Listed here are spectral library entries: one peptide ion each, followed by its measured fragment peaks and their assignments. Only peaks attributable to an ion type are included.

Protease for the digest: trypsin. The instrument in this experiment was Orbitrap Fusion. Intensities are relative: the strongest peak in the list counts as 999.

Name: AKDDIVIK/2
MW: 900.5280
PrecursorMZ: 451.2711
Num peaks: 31
129.102 999 y1-H2O
130.086 113 y1-NH3
147.113 272 y1
183.113 53 b2-NH3
200.139 119 b2
213.160 20 internal IV
229.118 16 internal DI
242.186 29 y2-H2O
260.197 197 y2
315.166 41 b3
328.186 29 internal DIV
344.145 169 internal DDI
359.265 71 y3
407.240 120 y7-NH3 2+
413.167 38 b4-NH3
415.753 244 y7 2+
430.194 45 b4
442.760 31 precursor-NH3 2+
443.214 202 internal DDIV
472.349 83 y4
515.283 19 a5
525.270 15 b5-H2O
543.277 51 b5
587.375 69 y5
614.350 28 a6
624.333 16 b6-H2O
642.345 131 b6
684.393 28 y6-H2O
702.402 617 y6
755.428 38 b7
830.498 28 y7
How sure: high

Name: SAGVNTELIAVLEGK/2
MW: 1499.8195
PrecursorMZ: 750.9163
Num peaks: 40
129.102 496 y1-H2O
130.086 98 y1-NH3
131.081 175 a2
147.112 123 y1
157.097 64 internal GV
157.133 83 internal IA-CO
159.076 273 b2
185.128 74 internal IA
186.123 141 y2-H2O
204.134 267 y2
214.118 72 internal VN
215.139 79 internal EL-CO
216.098 814 b3
227.175 60 internal LI
243.134 80 internal EL
271.140 106 internal GVN
284.197 66 internal IAV
287.172 586 a4
315.167 333 b4
333.177 259 y3
412.182 85 b5-NH3
446.262 601 y4
458.226 64 internal NTEL
545.330 244 y5
584.830 114 y11-H2O 2+
616.367 540 y6
662.883 86 y13-H2O 2+
663.371 102 y13-NH3 2+
729.450 450 y7
741.907 77 precursor-H2O 2+
742.408 125 precursor-NH3 2+
754.380 68 b8-H2O
772.377 67 b8
842.533 492 y8
867.460 85 b9-H2O
971.575 468 y9
1072.624 464 y10
1168.656 123 b12
1169.641 184 y11-NH3
1186.667 999 y11
How sure: high

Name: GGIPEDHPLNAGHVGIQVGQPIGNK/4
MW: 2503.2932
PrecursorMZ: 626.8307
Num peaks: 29
186.086 34 internal NA
228.133 88 b3
261.155 34 y2
264.659 103 y5 2+
318.176 132 y3
342.129 54 internal PED
382.206 29 internal VGQP
431.259 42 y4
479.187 127 internal PEDH
511.290 41 y5-NH3
522.267 34 b16 3+
528.313 538 y5
570.049 67 y22 4+
590.301 27 internal PLNAGH
639.345 40 y6-NH3
684.361 42 y20 3+
696.367 38 y7-NH3
713.393 260 y7
727.373 31 y21 3+
759.728 999 y22 3+
782.895 167 b16 2+
794.927 55 y16 2+
812.454 159 y8
846.924 54 b17 2+
899.996 173 y18 2+
923.490 61 y9-NH3
940.518 86 y9
1110.621 200 y11
1209.690 69 y12
How sure: high

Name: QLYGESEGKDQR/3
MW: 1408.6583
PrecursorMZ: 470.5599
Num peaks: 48
136.076 708 imm Y
159.077 40 internal GE-CO
175.119 53 y1
186.123 49 internal GK
187.071 58 internal GE
189.087 30 internal ES-CO
193.097 32 internal YG-CO
199.071 26 internal ES-H2O
214.155 181 a2
217.082 47 internal ES
221.092 73 internal YG
224.139 141 b2-H2O
225.123 44 b2-NH3
242.150 44 b2
274.104 33 internal GES
286.152 34 y2-NH3
301.151 31 internal GKD
302.164 193 y5 2+
303.178 996 y2
350.135 52 internal YGE
357.680 43 y6-H2O 2+
387.203 44 b3-H2O
388.188 44 b3-NH3
390.180 87 y10 3+
410.202 342 y7 2+
418.204 170 y3
444.223 44 b4-H2O
464.556 825 precursor-H2O 3+
465.717 102 y8-H2O 2+
474.723 117 y8 2+
494.227 59 y9-H2O 2+
503.233 999 y9 2+
545.247 250 b10-H2O 2+
546.298 40 y4
573.266 131 b5-H2O
575.759 60 y10-H2O 2+
584.765 646 y10 2+
603.320 386 y5
641.307 60 y11 2+
660.300 70 b6-H2O
714.354 29 y6-H2O
732.363 119 y6
789.337 57 b7-H2O
801.387 26 y7-H2O
819.393 220 y7
846.359 40 b8-H2O
948.433 32 y8
1005.454 81 y9
How sure: high